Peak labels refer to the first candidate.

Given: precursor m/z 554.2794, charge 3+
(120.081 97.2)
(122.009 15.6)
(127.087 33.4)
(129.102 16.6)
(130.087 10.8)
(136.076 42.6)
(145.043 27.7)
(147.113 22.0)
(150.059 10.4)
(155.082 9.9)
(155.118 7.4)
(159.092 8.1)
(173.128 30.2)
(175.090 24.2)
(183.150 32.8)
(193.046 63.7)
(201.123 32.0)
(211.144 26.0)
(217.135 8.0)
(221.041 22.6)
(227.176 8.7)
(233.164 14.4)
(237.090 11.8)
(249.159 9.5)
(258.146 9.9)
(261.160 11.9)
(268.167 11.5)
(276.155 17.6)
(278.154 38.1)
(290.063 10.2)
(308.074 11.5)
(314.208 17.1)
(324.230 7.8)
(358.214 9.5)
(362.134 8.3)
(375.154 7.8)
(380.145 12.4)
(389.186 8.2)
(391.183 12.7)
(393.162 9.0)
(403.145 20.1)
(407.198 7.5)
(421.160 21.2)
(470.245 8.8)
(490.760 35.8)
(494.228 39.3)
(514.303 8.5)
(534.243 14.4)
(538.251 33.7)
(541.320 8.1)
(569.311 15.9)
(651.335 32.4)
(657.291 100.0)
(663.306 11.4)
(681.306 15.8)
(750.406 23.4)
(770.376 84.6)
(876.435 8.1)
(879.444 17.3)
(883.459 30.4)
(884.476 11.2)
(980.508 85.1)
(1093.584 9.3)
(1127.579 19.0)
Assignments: 147.11 y1 | 278.15 y2 | 407.20 y3 | 494.23 y4 | 657.29 y5 | 770.38 y6 | 883.46 y7 | 980.51 y8 | 490.76 y8++ | 1127.58 y9 | 221.04 b2 | 308.07 b3 | 421.16 b4 | 534.24 b5 | 681.31 b6 | 129.10 y1-H2O | 130.09 y1-NH3 | 389.19 y3-H2O | 290.06 b3-H2O | 403.15 b4-H2O | 663.31 b6-H2O | 193.05 a2 | 393.16 a4 | 173.13 int SI-CO | 183.15 int PL-CO | 201.12 int SI | 211.14 int PL | 227.18 int II | 233.16 int IF-CO | 261.16 int IF | 314.21 int SII | 324.23 int PLI | 358.21 int IFP | 362.13 int YSE-H2O | 380.15 int YSE | 120.08 imm. F | 136.08 imm. Y
Candidates:
1. AC[+45.9877]SIIFPLIYSEMK (firm)
Mods: methylthio (MMTS) blocking on C2
Elemental formula: C76H121N15O20S3
Calculated monoisotopic mass: 1659.8074 Da
Explained intensity: 72%
Backbone bonds with an ion: 12 of 13
Protein match: Squalene monooxygenase (Sqle, P52020)
Precursor neutral mass: 1659.816 Da

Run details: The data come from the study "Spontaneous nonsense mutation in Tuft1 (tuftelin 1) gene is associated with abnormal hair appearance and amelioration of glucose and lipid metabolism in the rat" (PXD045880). Species: Rattus norvegicus. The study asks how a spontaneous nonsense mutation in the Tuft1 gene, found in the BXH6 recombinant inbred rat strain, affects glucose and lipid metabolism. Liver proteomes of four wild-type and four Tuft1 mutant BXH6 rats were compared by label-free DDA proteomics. Liver powder solubilised in 1% SDS, reduced with TCEP, alkylated with MMTS, SP4 cleanup, Lys-C/trypsin digestion, C18 desalting; 50 cm C18 nanoLC, 120 min gradient, Orbitrap Exploris 480 DDA with FAIMS (-40/-60 V). Sample details: strain: BXH6 recombinant inbred; material: liver; genotype: wild type. Cleaved with trypsin. Measured on Orbitrap Exploris 480 (HCD).